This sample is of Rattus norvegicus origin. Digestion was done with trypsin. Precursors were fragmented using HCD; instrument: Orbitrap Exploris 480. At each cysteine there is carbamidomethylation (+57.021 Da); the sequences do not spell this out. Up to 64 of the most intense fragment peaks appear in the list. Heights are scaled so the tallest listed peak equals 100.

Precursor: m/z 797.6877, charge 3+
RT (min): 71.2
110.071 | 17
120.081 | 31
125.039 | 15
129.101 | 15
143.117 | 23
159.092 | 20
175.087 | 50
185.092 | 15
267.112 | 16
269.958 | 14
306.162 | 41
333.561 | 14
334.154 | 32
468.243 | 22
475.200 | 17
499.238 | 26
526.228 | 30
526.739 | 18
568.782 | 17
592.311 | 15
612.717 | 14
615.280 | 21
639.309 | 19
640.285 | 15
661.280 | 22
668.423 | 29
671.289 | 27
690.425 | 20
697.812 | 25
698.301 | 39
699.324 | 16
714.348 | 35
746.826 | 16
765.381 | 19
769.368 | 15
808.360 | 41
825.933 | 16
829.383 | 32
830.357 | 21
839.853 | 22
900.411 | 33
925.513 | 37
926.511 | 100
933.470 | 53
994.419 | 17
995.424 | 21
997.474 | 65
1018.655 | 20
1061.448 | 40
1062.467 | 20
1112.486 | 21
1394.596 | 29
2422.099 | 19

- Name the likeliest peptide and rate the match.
  FWAHEHWGLDDPADVM[+15.9949]SFSK (confident)

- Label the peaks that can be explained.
  immonium H = 110.07; immonium F = 120.08; y1-H2O = 129.10; immonium W = 159.09; a2 = 306.16; b2 = 334.15; y4 = 468.24; int. AHEH = 475.20; y9++ = 499.24; b8++ = 526.23; y5 = 615.28; b10++ = 640.29; b5 = 671.29; b11++ = 697.81; y13++ = 699.32; y6 = 714.35; y7-CH4SO = 765.38; b6 = 808.36; y7 = 829.38; b14-H2O++ = 830.36; y8 = 900.41; y9-CH4SO = 933.47; b7 = 994.42; y9 = 997.47; y10 = 1112.49; b11 = 1394.60

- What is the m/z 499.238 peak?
  The annotation at m/z 499.238 is y9++, which stands for the last 9 residues (PADVMSFSK), charge 2+.

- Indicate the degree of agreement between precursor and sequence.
  Calc. m/z 797.6881, error -0.6 ppm.